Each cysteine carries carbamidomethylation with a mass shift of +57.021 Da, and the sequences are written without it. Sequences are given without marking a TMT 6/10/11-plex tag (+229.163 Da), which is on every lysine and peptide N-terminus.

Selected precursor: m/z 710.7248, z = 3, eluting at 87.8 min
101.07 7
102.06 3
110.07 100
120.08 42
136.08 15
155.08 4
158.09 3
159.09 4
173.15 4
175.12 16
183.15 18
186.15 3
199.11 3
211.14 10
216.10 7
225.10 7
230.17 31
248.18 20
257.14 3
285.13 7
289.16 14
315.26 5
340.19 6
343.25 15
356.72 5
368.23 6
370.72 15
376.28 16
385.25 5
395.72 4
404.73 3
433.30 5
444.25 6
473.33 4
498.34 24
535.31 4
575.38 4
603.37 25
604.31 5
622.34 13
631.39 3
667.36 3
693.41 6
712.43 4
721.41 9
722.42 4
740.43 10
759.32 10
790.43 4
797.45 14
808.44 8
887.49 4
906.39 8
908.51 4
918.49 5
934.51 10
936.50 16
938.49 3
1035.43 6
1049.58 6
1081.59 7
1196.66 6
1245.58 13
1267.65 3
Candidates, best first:
* GFTSVSQIFHSPDLPIR (prob. 99%)
Elemental formula: C95[13C]4H153N24[15N]O27
Theoretical neutral mass: 2129.1472 Da
Precursor error: +2.5 ppm
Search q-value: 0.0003
Protein's organism: Canis lupus
Neutral mass: 2129.153 Da
Residues the ladder does not order: G1-T3, S11-D13, P15-I16
Fragment annotation:
101.07 7 Q immonium
102.06 3 n/a
110.07 100 H immonium
120.08 42 F immonium
136.08 15 n/a
155.08 4 n/a
158.09 3 y1-NH3
159.09 4 n/a
173.15 4 n/a
175.12 16 y1
183.15 18 int(LP-CO)
186.15 3 n/a
199.11 3 n/a
211.14 10 int(LP)
216.10 7 int(SQ)
225.10 7 int(HS)
230.17 31 whole tag
248.18 20 n/a
257.14 3 int(FH-CO)
285.13 7 int(FH)
289.16 14 n/a
315.26 5 n/a
340.19 6 n/a
343.25 15 n/a
356.72 5 n/a
368.23 6 y3-NH3
370.72 15 n/a
376.28 16 n/a
385.25 5 y3
395.72 4 n/a
404.73 3 n/a
433.30 5 n/a
444.25 6 n/a
473.33 4 n/a
498.34 24 y4
535.31 4 b3
575.38 4 n/a
603.37 25 n/a
604.31 5 n/a
622.34 13 b4
631.39 3 n/a
667.36 3 b10(2+)
693.41 6 a5
712.43 4 n/a
721.41 9 b5
722.42 4 n/a
740.43 10 n/a
759.32 10 n/a
790.43 4 b6-H2O
797.45 14 y7
808.44 8 b6
887.49 4 n/a
906.39 8 n/a
908.51 4 n/a
918.49 5 b7-H2O
934.51 10 y8
936.50 16 b7
938.49 3 n/a
1035.43 6 n/a
1049.58 6 b8
1081.59 7 y9
1196.66 6 b9
1245.58 13 n/a
1267.65 3 n/a
Looks chimeric with: IPYHFPIEFPEEDNR, charge 3, m/z 711.36; its peaks: y2 289.16, b3 603.37, b4 740.43, y6 759.32, b5 887.49, y7 906.39, y8 1035.43, y10 1245.58

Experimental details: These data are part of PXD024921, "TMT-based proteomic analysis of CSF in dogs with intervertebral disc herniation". Species of origin: Canis lupus familiaris. Conditions of this sample: material: cerebrospinal fluid; multiplexed groups: intervertebral disc herniation and healthy control, with pooled internal standard. For digestion, trypsin was used. Note that the instrument was Q Exactive Plus.